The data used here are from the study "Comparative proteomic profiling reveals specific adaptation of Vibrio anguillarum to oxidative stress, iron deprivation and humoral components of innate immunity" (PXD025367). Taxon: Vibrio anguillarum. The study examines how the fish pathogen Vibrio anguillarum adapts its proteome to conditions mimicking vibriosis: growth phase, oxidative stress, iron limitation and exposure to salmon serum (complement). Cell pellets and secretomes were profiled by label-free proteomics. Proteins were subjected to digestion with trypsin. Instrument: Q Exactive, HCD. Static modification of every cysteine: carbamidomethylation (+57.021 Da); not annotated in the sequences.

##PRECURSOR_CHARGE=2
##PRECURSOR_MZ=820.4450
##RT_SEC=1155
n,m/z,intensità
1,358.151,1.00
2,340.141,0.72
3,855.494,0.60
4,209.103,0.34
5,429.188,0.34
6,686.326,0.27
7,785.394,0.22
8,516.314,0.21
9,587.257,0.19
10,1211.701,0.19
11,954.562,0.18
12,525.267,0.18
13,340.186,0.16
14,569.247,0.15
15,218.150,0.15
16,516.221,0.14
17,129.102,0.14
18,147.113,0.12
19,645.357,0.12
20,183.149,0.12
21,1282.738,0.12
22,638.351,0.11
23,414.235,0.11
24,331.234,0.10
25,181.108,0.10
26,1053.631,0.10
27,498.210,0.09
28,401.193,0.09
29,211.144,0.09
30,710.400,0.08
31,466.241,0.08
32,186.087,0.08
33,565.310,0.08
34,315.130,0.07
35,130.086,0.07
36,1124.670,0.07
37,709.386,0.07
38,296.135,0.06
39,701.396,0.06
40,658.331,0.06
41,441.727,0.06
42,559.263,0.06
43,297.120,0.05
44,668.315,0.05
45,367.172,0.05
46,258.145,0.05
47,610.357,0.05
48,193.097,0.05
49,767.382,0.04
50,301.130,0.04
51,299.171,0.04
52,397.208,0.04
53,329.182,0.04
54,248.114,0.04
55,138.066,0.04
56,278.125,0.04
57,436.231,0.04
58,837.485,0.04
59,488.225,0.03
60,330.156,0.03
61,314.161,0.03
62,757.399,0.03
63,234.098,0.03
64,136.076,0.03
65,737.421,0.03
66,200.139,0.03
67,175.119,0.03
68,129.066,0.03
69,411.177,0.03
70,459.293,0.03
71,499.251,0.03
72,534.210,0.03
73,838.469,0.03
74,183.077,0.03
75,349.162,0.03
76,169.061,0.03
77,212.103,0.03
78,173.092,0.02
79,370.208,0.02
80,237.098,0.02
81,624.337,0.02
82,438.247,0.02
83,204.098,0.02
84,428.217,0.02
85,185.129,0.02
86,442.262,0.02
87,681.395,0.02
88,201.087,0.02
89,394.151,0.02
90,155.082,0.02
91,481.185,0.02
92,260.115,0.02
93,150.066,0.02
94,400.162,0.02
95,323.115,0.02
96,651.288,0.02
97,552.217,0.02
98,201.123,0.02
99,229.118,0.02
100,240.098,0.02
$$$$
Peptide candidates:
1) GYHASAVVPIEGQLAK, probability 0.99
Mods: none; Molecular formula: C74H118N20O22; Precursor mass error: +1.5 ppm; Cleavages seen: 14 of 15; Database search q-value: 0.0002; Observed mass: 1638.875 Da; Residues the ladder does not order: G1-Y2
Fragment annotation: 147.113 -> y1; 218.150 -> y2; 331.234 -> y3; 459.293 -> y4; 516.314 -> y5; 645.357 -> y6; 855.494 -> y8; 954.562 -> y9; 1053.631 -> y10; 1124.670 -> y11; 1211.701 -> y12; 1282.738 -> y13; 710.400 -> y14++; 358.151 -> b3; 429.188 -> b4; 516.221 -> b5; 587.257 -> b6; 686.326 -> b7; 785.394 -> b8; 441.727 -> b9++; 129.102 -> y1-H2O; 130.086 -> y1-NH3; 200.139 -> y2-H2O; 201.123 -> y2-NH3; 442.262 -> y4-NH3; 837.485 -> y8-H2O; 838.469 -> y8-NH3; 701.396 -> y14-H2O++; 340.141 -> b3-H2O; 411.177 -> b4-H2O; 498.210 -> b5-H2O; 569.247 -> b6-H2O; 668.315 -> b7-H2O; 767.382 -> b8-H2O; 193.097 -> a2; 330.156 -> a3; 401.193 -> a4; 488.225 -> a5; 559.263 -> a6; 658.331 -> a7; 757.399 -> a8; 181.108 -> internal-HA-CO; 183.149 -> internal-PI-CO; 185.129 -> internal-LA; 186.087 -> internal-GQ; 209.103 -> internal-HA; 211.144 -> internal-PI; 258.145 -> internal-SAV; 278.125 -> internal-HAS-H2O; 296.135 -> internal-HAS; 297.120 -> internal-EGQ-H2O; 299.171 -> internal-GQL; 301.130 -> internal-YH; 315.130 -> internal-EGQ; 329.182 -> internal-ASAV; 340.186 -> internal-PIE; 367.172 -> internal-HASA; 370.208 -> internal-GQLA; 397.208 -> internal-PIEG; 428.217 -> internal-IEGQ; 525.267 -> internal-PIEGQ; 638.351 -> internal-PIEGQL; 136.076 -> Y immonium